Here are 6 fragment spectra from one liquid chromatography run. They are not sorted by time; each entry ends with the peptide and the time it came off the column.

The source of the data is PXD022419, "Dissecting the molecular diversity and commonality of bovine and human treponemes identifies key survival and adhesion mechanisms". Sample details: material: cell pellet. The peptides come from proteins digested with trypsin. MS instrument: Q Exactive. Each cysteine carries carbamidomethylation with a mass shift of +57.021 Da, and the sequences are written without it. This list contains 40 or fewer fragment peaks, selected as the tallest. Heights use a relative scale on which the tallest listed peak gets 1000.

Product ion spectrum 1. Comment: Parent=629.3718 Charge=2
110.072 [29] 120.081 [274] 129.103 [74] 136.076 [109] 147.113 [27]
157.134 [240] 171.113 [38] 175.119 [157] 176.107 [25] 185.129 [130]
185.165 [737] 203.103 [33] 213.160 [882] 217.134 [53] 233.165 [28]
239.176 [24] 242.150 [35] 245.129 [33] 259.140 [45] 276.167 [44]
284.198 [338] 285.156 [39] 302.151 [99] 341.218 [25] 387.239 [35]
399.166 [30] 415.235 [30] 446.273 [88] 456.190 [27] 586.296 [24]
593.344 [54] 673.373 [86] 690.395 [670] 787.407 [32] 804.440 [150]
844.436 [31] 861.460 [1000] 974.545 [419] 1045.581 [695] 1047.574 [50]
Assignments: 120.08 imm F | 157.13 int LA-CO | 171.11 int IG | 175.12 y1 | 185.13 int LA | 185.17 a2 | 213.16 b2 | 217.13 int PF-CO | 242.15 int AIG | 245.13 int PF | 259.14 y2-NH3 | 276.17 y2 | 284.20 b3 | 285.16 int IGN | 302.15 int PFG | 415.24 int PFGL | 446.27 y4 | 593.34 y5 | 673.37 y6-NH3 | 690.40 y6 | 787.41 y7-NH3 | 804.44 y7 | 844.44 y8-NH3 | 861.46 y8 | 974.55 y9 | 1045.58 y10
Interpretation: VLAIGNPFGLTR
Estimated confidence: 0.99
Other possibilities: nothing close
Eluted at 61.8 min

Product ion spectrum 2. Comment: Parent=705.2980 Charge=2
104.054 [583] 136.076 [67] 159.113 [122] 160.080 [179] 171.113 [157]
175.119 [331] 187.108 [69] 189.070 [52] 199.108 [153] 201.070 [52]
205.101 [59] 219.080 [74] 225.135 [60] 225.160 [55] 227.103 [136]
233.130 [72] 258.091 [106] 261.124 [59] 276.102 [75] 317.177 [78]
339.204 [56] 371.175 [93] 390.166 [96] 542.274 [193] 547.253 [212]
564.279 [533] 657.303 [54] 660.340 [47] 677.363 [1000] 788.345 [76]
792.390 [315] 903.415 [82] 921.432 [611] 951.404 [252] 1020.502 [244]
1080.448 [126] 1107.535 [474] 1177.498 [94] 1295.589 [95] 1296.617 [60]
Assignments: 104.05 imm M | 136.08 imm Y | 175.12 y1 | 205.10 a2 | 390.17 int PEY | 542.27 y4 | 657.30 y5 | 788.35 y6 | 951.40 y7 | 1080.45 y8 | 1177.50 y9
Interpretation: MTPEYMDGYFR
Estimated confidence: 0.99
Other possibilities: nothing close
Another precursor seems to contribute: LGMSVEDLPYER, 2+, precursor 704.84. Ions: 171.11 b2 | 564.28 y4 | 677.36 y5 | 792.39 y6 | 921.43 y7 | 1020.50 y8 | 1107.54 y9
Eluted at 53.9 min

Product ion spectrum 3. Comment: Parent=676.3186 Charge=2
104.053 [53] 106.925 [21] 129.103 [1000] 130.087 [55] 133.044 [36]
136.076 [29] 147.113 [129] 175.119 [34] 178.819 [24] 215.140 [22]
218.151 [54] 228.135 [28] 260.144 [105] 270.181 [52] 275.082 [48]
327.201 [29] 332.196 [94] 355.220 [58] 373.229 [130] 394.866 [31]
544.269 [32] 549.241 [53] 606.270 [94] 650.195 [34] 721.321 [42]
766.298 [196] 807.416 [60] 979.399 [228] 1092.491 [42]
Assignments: 104.05 imm M | 129.10 y1-H2O | 130.09 y1-NH3 | 133.04 imm C(cam) | 147.11 y1 | 218.15 y2 | 228.14 int LN | 260.14 b2 | 275.08 int CN | 327.20 int LNV | 332.20 y3 | 355.22 b3-H2O | 373.23 b3 | 549.24 y5 | 606.27 y6 | 766.30 y7 | 979.40 y9 | 1092.49 y10
Interpretation: MKLNVCGGCNAK
Estimated confidence: 0.99
Other possibilities: nothing close
Eluted at 25.0 min

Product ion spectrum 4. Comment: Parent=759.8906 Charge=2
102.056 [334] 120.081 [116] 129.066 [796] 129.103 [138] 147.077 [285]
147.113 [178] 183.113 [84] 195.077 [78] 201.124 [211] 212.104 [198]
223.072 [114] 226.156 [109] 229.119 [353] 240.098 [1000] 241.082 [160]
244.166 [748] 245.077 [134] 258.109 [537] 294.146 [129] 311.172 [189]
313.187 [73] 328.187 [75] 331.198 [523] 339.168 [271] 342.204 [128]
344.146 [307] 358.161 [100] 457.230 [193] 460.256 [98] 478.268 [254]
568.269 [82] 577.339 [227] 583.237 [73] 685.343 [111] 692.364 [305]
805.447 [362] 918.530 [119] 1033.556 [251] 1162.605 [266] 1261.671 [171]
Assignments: 102.06 a1 | 120.08 imm F | 129.10 y1-H2O | 147.11 y1 | 201.12 int VE-CO | 226.16 y2-H2O | 229.12 int VE | 240.10 b2-H2O | 241.08 b2-NH3 | 244.17 y2 | 245.08 int ED | 258.11 b2 | 313.19 y3-H2O | 328.19 int IDV | 331.20 y3 | 339.17 b3-H2O | 342.20 int DII | 344.15 int VED | 358.16 int EDI | 457.23 int VEDI | 460.26 y4-H2O | 478.27 y4 | 577.34 y5 | 583.24 b5-H2O | 692.36 y6 | 805.45 y7 | 918.53 y8 | 1033.56 y9 | 1162.61 y10 | 1261.67 y11
Interpretation: EQVEDIIDVFSPK
Estimated confidence: 0.99
Other possibilities: nothing close
Eluted at 70.6 min

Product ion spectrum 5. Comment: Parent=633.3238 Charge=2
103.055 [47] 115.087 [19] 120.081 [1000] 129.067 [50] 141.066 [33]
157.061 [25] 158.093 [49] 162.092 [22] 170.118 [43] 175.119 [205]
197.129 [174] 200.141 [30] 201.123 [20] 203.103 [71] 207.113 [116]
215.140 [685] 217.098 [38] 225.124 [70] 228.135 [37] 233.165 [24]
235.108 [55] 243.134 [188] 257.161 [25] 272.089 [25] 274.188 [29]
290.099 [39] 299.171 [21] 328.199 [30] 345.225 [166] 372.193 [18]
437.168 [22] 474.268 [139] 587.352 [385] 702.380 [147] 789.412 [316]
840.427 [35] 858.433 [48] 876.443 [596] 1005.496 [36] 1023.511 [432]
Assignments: 120.08 imm F | 158.09 y1-NH3 | 175.12 y1 | 207.11 int FS-CO | 215.14 a2 | 217.10 int FS-H2O | 225.12 b2-H2O | 235.11 int FS | 243.13 b2 | 257.16 y2-NH3 | 272.09 int SSD-H2O | 274.19 y2 | 290.10 int SSD | 328.20 y3-NH3 | 345.23 y3 | 372.19 b3-H2O | 437.17 int FSSD | 474.27 y4 | 587.35 y5 | 702.38 y6 | 789.41 y7 | 858.43 y8-H2O | 876.44 y8 | 1005.50 y9-H2O | 1023.51 y9
Interpretation: ELFSSDIEAVR
Estimated confidence: 0.99
Other possibilities: nothing close
Eluted at 52.0 min

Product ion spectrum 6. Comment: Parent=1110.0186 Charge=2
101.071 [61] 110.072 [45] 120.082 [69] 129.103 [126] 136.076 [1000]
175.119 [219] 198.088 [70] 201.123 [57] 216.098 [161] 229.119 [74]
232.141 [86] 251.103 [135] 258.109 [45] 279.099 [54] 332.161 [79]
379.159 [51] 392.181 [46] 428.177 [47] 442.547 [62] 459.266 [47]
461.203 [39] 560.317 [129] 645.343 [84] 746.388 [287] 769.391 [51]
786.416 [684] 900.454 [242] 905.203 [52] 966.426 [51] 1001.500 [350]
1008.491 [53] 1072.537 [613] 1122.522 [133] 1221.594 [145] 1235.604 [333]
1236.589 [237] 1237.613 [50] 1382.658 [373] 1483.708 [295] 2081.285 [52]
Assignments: 101.07 imm Q | 120.08 imm F | 136.08 imm Y | 175.12 y1 | 198.09 int SQ-H2O | 201.12 a2 | 216.10 int SQ | 229.12 b2 | 232.14 y2 | 251.10 int YS | 258.11 int QE | 279.10 int DY | 379.16 int YSQ | 392.18 b3 | 459.27 y4 | 461.20 b4-H2O | 560.32 y5 | 769.39 y7-NH3 | 786.42 y7 | 900.45 y8 | 966.43 b8-H2O | 1001.50 y9 | 1072.54 y10 | 1235.60 y11 | 1382.66 y12 | 1483.71 y13
Interpretation: LDYSQETFYATNPETNIGR
Estimated confidence: 0.99
Other possibilities: nothing close
Eluted at 54.9 min